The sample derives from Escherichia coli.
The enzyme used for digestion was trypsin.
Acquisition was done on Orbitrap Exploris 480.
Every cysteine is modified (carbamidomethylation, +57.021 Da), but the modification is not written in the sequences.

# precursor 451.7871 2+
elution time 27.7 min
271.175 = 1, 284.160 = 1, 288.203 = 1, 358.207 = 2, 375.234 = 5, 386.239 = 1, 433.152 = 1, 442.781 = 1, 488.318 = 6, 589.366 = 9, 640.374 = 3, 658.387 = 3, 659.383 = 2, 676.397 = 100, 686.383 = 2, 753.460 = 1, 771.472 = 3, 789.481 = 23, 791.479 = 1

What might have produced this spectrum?
ILSTLSLR
Match confidence: high, 99%
Close rivals: nothing close

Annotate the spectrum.
y2 288.20, y3 375.23, y4 488.32, y5 589.37, y6 676.40, y7 789.48, y2-NH3 271.18, y3-NH3 358.21, y6-H2O 658.39, y7-H2O 771.47, y7-H2O^2+ 386.24, precursor-H2O^2+ 442.78

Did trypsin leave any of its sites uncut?
None.